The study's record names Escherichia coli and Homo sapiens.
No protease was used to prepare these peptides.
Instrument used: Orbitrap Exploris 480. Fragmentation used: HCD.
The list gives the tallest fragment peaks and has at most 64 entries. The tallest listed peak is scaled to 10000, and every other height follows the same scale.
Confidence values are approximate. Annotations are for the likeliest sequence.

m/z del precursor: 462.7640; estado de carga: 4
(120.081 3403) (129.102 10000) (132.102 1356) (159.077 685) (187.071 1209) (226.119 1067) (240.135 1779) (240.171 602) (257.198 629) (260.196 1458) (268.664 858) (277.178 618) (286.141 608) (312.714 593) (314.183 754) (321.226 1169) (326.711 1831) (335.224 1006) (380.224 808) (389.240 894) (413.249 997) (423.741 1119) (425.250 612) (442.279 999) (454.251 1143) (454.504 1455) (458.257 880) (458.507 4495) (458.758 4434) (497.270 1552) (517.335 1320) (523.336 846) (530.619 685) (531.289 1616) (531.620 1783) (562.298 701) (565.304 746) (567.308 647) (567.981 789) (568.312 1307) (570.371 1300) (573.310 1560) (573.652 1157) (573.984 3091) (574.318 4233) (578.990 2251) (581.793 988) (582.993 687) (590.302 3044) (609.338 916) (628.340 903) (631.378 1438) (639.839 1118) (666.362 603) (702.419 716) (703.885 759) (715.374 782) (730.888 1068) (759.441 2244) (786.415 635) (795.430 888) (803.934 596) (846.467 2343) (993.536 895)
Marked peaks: 120.081 = immonium F | 129.102 = b2++ | 132.102 = y1 | 159.077 = internal GE-CO | 187.071 = internal GE | 240.171 = b2-NH3 | 257.198 = b2 | 260.196 = y2 | 277.178 = b5-NH3++ | 286.141 = internal VGE | 314.183 = internal KGQ | 326.711 = b6-NH3++ | 335.224 = b6++ | 380.224 = y7++ | 389.240 = y3 | 413.249 = internal GQKV | 423.741 = y8++ | 425.250 = b4-NH3 | 442.279 = b4 | 458.257 = precursor-H2O++++ | 458.507 = precursor-NH3++++ | 458.758 = precursor-NH3++++ isotope | 497.270 = y9++ | 517.335 = y4 | 531.289 = y15+++ | 531.620 = y15+++ isotope | 565.304 = b11-NH3++ | 570.371 = b5 | 573.984 = y16+++ | 574.318 = y16+++ isotope | 581.793 = y11-NH3++ | 590.302 = y11++ | 609.338 = b12++ | 631.378 = y5 | 639.839 = y12++ | 666.362 = b13++ | 702.419 = y6 | 703.885 = y13++ | 759.441 = y7 | 786.415 = b15-NH3++ | 846.467 = y8 | 993.536 = y9
Best hit: KKGQKVGEFSGANKEKL (99%)
Molecular formula: C81H138N24O25
Error: +0.2 ppm
Backbone bonds with an ion: 14 of 16
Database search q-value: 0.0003
Organism: Homo sapiens